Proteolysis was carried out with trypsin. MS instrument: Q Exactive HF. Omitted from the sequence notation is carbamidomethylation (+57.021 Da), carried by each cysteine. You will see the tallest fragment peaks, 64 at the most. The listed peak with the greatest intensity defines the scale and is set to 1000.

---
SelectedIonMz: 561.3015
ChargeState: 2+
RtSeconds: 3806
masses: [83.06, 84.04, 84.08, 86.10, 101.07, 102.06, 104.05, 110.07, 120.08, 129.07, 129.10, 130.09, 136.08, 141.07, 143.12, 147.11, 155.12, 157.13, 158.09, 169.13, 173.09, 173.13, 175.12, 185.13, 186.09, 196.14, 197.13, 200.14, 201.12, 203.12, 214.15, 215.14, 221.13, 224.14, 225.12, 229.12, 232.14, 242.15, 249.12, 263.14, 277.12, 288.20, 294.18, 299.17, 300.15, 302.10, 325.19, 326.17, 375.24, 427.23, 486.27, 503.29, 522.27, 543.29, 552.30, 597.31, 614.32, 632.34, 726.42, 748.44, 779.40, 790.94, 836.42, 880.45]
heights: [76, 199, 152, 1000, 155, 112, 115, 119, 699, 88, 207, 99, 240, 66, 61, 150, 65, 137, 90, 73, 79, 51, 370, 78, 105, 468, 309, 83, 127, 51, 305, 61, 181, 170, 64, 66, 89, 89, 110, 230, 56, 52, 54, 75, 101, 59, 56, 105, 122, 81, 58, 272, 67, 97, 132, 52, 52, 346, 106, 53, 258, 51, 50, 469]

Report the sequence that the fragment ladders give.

The precursor appears at m/z 561.3015 with charge 2+; its neutral mass is 1120.588 Da.

y series | from C-terminus | start H2O + H+ (19.018):
y1 175.12: +156.10 = R
y2 288.20: +113.08 = L/I
y3 375.24: +87.04 = S
y4 503.29: +128.05 = Q
y5 632.34: +129.05 = E
y6 779.40: +147.06 = F
y7 880.45: +101.05 = T
MH+ exceeds the last y ion by 241.15, corresponding to a gap that fits L/I + Q (order open)

From these steps alone: [gap 241.15]TFEQSLR. L stands for leucine or isoleucine, which have the same mass.

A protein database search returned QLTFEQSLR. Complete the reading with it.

The gap of 241.15 is QL, calculated 241.143.
The peptide's calculated mass is 1120.588 Da.

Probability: 99%
Assigned peaks: E-H2O immonium at 84.04 | L/I immonium at 86.10 | a1 at 101.07 | E immonium at 102.06 | F immonium at 120.08 | y1-NH3 at 158.09 | internal SL-CO at 173.13 | y1 at 175.12 | internal LT-H2O at 197.13 | internal SL at 201.12 | a2 at 214.15 | internal LT at 215.14 | internal TF-CO at 221.13 | b2-H2O at 224.14 | b2-NH3 at 225.12 | b2 at 242.15 | internal TF at 249.12 | internal FE at 277.12 | y2 at 288.20 | b3-H2O at 325.19 | b3-NH3 at 326.17 | y3 at 375.24 | y4-NH3 at 486.27 | y4 at 503.29 | precursor-H2O++ at 552.30 | y5-H2O at 614.32 | y5 at 632.34 | y6 at 779.40 | y7 at 880.45